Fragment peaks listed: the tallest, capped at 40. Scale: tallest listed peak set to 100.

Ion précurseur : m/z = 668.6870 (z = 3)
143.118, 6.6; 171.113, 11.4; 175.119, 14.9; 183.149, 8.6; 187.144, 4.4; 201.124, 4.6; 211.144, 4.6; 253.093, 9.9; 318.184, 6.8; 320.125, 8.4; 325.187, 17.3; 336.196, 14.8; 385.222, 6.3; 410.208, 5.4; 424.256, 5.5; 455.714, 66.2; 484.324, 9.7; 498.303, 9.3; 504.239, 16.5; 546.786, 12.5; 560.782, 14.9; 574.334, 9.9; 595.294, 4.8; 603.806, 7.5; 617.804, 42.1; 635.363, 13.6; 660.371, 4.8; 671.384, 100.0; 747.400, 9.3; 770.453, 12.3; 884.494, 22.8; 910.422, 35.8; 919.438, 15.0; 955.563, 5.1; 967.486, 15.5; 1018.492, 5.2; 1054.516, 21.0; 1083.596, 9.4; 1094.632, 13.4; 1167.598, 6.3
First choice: RVEIHC[+57.0215]DPLNVPSAAVAR (prob. 99%)
PTMs: carbamidomethylation on C6; Calculated monoisotopic mass: 2003.0371 Da; Mass error: +1.0 ppm; Explained intensity: 74%; Protein's organism: Myxococcus xanthus; Neutral mass: 2003.039 Da; Residues the ladder does not order: R1-E3, C6-D7, S13-A17
Peak identities: {"143.118": "int AV-CO", "171.113": "int AV", "175.119": "y1", "183.149": "int PL-CO", "211.144": "int PL", "318.184": "b5²⁺", "325.187": "int PLN", "336.196": "y7²⁺", "385.222": "b3", "424.256": "int PLNV", "455.714": "b7²⁺", "498.303": "b4", "504.239": "b8²⁺", "560.782": "b9²⁺", "574.334": "y6", "617.804": "b10²⁺", "635.363": "b5", "671.384": "y7", "770.453": "y8", "884.494": "y9", "910.422": "b7", "1094.632": "y11"}

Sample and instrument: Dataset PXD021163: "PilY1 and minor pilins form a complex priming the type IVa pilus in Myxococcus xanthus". The sample was obtained from Myxococcus xanthus DK 1622. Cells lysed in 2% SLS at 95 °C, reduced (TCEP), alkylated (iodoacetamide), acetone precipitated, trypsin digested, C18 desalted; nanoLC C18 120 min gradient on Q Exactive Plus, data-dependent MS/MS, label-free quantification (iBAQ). Recorded for this sample: strain: DK1622 derivative. Proteolytic enzyme: trypsin.